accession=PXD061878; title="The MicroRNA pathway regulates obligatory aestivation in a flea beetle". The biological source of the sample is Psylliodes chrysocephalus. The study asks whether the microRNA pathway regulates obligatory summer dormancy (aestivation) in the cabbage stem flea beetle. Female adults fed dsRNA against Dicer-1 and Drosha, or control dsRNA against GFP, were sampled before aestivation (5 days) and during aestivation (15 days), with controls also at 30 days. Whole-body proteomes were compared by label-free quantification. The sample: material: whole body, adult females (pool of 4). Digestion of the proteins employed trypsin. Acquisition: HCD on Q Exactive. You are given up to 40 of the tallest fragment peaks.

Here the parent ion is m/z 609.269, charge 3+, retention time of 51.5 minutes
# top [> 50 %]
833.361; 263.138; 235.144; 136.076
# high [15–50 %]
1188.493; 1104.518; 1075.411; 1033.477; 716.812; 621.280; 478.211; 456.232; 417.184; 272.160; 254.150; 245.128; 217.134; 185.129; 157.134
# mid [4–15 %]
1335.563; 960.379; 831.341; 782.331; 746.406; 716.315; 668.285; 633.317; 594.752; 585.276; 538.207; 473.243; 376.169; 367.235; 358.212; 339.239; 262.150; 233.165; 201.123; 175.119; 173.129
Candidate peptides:
1) YVMPFLDEDMEGHSR [confident]
Calculated mass: 1824.7811 Da; Intensity explained: 55%; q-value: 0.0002; Source protein: Uncharacterized protein (PSYICH_LOCUS10994, A0A9P0D3R4); Position in protein: 88-102; Organism: Psylliodes chrysocephalus; Precursor neutral mass: 1824.785 Da; Order taken from the database: Y1-V2, G12-H13
Ions assigned: y1 = 175.119; y2 = 262.150; y4 = 456.232; y5 = 585.276; y6 = 716.315; y7 = 831.341; y8 = 960.379; y9 = 1075.411; y9^2 = 538.207; y10 = 1188.493; y10^2 = 594.752; y11 = 1335.563; y11^2 = 668.285; y12^2 = 716.812; y12^3 = 478.211; y13^2 = 782.331; b2 = 263.138; b2-H2O = 245.128; b3-H2O = 376.169; a2 = 235.144; int. PFL = 358.212; int. PFLD = 473.243; Imm-Y = 136.076
Probably co-isolated: IASLPDMWER (2+, m/z 609.30): b2 = 185.129; b3 = 272.160; y4 = 621.280; y6 = 833.361; y8 = 1033.477; y9 = 1104.518